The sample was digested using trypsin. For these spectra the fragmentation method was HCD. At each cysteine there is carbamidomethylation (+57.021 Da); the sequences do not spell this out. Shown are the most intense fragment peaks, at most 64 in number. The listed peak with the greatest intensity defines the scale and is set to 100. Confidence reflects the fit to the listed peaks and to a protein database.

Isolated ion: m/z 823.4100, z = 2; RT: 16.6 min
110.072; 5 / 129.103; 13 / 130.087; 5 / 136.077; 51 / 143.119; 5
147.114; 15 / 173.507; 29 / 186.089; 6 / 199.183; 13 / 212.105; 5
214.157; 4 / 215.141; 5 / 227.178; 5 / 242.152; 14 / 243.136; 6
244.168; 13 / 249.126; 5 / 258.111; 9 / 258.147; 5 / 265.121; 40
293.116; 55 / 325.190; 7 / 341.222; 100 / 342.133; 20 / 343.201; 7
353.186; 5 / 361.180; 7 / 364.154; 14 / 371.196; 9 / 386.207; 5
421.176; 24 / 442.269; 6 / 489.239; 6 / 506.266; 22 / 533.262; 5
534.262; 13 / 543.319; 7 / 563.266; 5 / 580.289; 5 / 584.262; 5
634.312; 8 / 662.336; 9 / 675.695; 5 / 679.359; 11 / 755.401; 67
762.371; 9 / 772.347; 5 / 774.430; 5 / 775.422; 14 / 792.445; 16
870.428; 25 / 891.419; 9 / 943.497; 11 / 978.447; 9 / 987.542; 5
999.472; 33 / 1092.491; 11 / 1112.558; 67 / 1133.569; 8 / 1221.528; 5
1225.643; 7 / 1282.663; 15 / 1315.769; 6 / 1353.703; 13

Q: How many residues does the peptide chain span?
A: The peptide is 15 residues long.

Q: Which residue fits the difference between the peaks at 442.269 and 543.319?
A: The gap equals 101.050 and corresponds to threonine (T), which has a residue mass of 101.048.

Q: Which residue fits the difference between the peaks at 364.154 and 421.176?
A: Delta = 57.022; match: glycine (G) (residue mass 57.021).

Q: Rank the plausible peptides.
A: YEAGILEDPDTTPPK
Probability correct: 99%

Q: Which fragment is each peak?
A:
- 147.114: y1
- 244.168: y2
- 341.222: y3
- 442.269: y4
- 543.319: y5
- 755.401: y7
- 870.428: y8
- 999.472: y9
- 1112.558: y10
- 1225.643: y11
- 1282.663: y12
- 1353.703: y13
- 293.116: b2
- 364.154: b3
- 421.176: b4
- 534.262: b5
- 891.419: b8
- 129.103: y1-H2O
- 130.087: y1-NH3
- 265.121: a2
- 506.266: a5
- 199.183: internal IL-CO
- 215.141: internal LE-CO
- 227.178: internal IL
- 242.152: internal AGI
- 243.136: internal LE
- 258.111: internal EAG
- 342.133: internal EDP
- 371.196: internal EAGI
- 136.077: imm Y

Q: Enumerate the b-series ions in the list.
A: b2, b3, b4, b5 and b8.

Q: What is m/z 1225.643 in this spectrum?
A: That peak, m/z 1225.643, is y11: the last 11 residues (ILEDPDTTPPK), charge 1+.